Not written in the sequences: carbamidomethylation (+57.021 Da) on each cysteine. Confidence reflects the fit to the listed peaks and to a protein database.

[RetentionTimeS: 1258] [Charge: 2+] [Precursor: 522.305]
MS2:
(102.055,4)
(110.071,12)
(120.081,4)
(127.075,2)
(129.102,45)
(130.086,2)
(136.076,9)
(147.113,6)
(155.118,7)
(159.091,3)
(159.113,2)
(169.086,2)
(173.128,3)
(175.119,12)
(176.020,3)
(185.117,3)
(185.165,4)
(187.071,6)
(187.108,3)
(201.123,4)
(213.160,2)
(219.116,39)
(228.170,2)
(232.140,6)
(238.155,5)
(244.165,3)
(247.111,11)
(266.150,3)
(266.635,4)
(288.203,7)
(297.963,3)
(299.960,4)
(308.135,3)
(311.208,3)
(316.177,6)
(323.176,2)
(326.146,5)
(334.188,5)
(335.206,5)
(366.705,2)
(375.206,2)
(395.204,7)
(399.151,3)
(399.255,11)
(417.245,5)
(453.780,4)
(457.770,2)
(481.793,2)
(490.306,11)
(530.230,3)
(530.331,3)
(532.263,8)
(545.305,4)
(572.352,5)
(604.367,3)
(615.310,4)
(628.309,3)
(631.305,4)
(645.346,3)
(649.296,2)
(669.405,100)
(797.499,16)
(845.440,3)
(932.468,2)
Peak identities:
175.119,y1+
219.116,a2+
228.170,VK internal
247.111,b2+
288.203,y2+
311.208,b3-CH4SO+
335.206,y6++
375.206,b3+
399.255,y7++
490.306,precursor-CH4SO++
572.352,y5+
669.405,y6+
797.499,y7+
Match: M(+15.99)VKPGINLR (prob. 0.98)
Modified residues: oxidation on M1 | Molecular formula: C45H82N14O12S | Residues the ladder does not order: M1-V2, G5-N7

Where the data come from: Peptides were generated by digestion with trypsin. Peptides were fragmented with HCD and the spectra were recorded on Orbitrap Exploris 480.